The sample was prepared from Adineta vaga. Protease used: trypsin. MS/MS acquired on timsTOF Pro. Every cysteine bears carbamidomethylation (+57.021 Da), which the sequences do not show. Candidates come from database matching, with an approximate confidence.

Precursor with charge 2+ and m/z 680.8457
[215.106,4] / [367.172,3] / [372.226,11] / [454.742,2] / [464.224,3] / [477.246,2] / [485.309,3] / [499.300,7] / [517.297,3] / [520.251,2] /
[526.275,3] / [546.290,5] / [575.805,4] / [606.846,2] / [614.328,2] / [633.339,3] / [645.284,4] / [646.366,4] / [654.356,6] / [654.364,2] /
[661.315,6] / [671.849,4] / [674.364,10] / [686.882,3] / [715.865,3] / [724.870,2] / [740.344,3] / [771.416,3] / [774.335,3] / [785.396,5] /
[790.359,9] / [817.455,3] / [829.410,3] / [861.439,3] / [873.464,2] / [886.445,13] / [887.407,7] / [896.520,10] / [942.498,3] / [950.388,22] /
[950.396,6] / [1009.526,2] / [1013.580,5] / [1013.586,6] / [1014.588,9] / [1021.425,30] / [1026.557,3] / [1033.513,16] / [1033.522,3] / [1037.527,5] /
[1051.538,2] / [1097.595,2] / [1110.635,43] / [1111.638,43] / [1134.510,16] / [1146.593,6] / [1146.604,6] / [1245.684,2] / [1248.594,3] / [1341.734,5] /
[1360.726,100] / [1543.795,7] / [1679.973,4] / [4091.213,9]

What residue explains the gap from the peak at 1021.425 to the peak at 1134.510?
Measured gap 113.085 versus residue mass 113.084: a match to leucine or isoleucine (L/I).

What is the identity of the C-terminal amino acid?
R, that is, arginine.

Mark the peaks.
546.290 is y4, 661.315 is y5, 790.359 is y6, 950.388 is y7, 1021.425 is y8, 1134.510 is y9

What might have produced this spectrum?
LLIACEDLEER
Chance of being right: 99%
Other possibilities: none

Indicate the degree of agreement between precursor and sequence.
Computed m/z 680.8425, giving +4.7 ppm error.